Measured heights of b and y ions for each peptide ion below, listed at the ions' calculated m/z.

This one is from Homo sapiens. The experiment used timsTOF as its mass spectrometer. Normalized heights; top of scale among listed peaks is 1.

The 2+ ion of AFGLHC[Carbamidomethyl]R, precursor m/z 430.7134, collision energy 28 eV
m/z = 276.134 | rel = 0.28 | ann = b3
m/z = 335.150 | rel = 0.50 | ann = y2
m/z = 472.209 | rel = 0.48 | ann = y3
m/z = 585.293 | rel = 1.00 | ann = y4
m/z = 642.314 | rel = 0.36 | ann = y5
m/z = 789.382 | rel = 0.26 | ann = y6

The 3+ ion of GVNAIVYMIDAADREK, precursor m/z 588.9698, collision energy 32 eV
m/z = 271.140 | rel = 0.34 | ann = b3
m/z = 342.177 | rel = 0.43 | ann = b4
m/z = 455.261 | rel = 0.28 | ann = b5
m/z = 459.238 | rel = 0.56 | ann = y8^2
m/z = 524.758 | rel = 1.00 | ann = y9^2
m/z = 547.283 | rel = 0.22 | ann = y4
m/z = 554.330 | rel = 0.47 | ann = b6
m/z = 606.290 | rel = 0.84 | ann = y10^2
m/z = 618.321 | rel = 0.70 | ann = y5
m/z = 689.358 | rel = 0.68 | ann = y6
m/z = 712.366 | rel = 0.53 | ann = y12^2
m/z = 717.393 | rel = 0.80 | ann = b7
m/z = 747.885 | rel = 0.62 | ann = y13^2
m/z = 804.385 | rel = 0.76 | ann = y7
m/z = 804.906 | rel = 0.63 | ann = y14^2
m/z = 917.469 | rel = 0.85 | ann = y8
m/z = 1048.509 | rel = 0.20 | ann = y9
m/z = 1211.573 | rel = 0.68 | ann = y10

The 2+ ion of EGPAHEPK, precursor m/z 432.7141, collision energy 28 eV
m/z = 510.267 | rel = 0.35 | ann = y4
m/z = 581.304 | rel = 0.95 | ann = y5
m/z = 621.263 | rel = 1.00 | ann = b6
m/z = 678.357 | rel = 0.86 | ann = y6
m/z = 735.378 | rel = 0.74 | ann = y7

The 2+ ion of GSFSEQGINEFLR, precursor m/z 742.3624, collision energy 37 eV
m/z = 288.203 | rel = 0.10 | ann = y2
m/z = 292.129 | rel = 0.07 | ann = b3
m/z = 379.161 | rel = 0.18 | ann = b4
m/z = 435.271 | rel = 0.24 | ann = y3
m/z = 508.204 | rel = 0.20 | ann = b5
m/z = 564.314 | rel = 0.20 | ann = y4
m/z = 636.262 | rel = 0.10 | ann = b6
m/z = 678.357 | rel = 1.00 | ann = y5
m/z = 693.284 | rel = 0.13 | ann = b7
m/z = 791.441 | rel = 0.25 | ann = y6
m/z = 806.368 | rel = 0.08 | ann = b8
m/z = 848.462 | rel = 0.95 | ann = y7
m/z = 920.411 | rel = 0.05 | ann = b9
m/z = 976.521 | rel = 0.64 | ann = y8
m/z = 1049.453 | rel = 0.02 | ann = b10
m/z = 1105.564 | rel = 0.23 | ann = y9
m/z = 1192.596 | rel = 0.23 | ann = y10
m/z = 1196.522 | rel = 0.01 | ann = b11
m/z = 1309.606 | rel = 0.01 | ann = b12
m/z = 1339.664 | rel = 0.02 | ann = y11

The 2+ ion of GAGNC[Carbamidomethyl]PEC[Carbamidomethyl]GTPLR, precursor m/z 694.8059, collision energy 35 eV
m/z = 300.130 | rel = 0.36 | ann = b4
m/z = 385.256 | rel = 0.84 | ann = y3
m/z = 460.161 | rel = 0.59 | ann = b5
m/z = 486.303 | rel = 0.36 | ann = y4
m/z = 543.325 | rel = 0.27 | ann = y5
m/z = 686.256 | rel = 0.11 | ann = b7
m/z = 703.356 | rel = 0.53 | ann = y6
m/z = 832.398 | rel = 0.41 | ann = y7
m/z = 846.287 | rel = 0.27 | ann = b8
m/z = 929.451 | rel = 1.00 | ann = y8
m/z = 1089.482 | rel = 0.05 | ann = y9